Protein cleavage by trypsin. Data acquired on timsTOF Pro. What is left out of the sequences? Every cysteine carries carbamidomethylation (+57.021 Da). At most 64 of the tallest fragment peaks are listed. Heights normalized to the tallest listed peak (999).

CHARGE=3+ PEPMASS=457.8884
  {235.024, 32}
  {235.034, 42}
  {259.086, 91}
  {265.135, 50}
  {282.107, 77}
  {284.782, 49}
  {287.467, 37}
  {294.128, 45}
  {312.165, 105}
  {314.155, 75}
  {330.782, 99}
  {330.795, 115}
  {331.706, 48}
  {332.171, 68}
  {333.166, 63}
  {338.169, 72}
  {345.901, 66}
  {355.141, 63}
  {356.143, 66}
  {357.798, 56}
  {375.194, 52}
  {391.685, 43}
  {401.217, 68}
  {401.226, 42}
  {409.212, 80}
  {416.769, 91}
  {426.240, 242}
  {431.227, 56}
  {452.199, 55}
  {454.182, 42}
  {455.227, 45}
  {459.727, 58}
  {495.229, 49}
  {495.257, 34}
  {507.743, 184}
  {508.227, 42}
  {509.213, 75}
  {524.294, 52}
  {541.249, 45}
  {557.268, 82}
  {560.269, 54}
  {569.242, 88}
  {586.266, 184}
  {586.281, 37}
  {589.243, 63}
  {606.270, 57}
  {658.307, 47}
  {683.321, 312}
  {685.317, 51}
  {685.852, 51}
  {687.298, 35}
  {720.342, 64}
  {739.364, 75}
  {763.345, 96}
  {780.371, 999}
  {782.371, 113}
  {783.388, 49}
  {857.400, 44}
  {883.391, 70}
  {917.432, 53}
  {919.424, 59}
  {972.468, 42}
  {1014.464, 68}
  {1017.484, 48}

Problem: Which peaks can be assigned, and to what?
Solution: y7 at 780.37, y6 at 683.32, y4 at 426.24, y9(2+) at 507.74, y5 at 586.27, y3-NH3 at 312.17, y7-NH3 at 763.35, y5-NH3 at 569.24, y4-NH3 at 409.21, internal-PCPPG at 509.21, internal-PPH at 332.17, internal-PPC at 355.14, y8 at 917.43, internal-YPPH at 495.23, b4 at 455.23

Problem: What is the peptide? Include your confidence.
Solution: PYPPHPPCPPGR
Probability correct: 0.99

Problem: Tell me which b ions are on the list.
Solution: b4.

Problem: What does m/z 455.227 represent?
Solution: The ion at m/z 455.227 is b4, corresponding to the first 4 residues (PYPP), charge 1+.

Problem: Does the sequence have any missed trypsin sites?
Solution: No.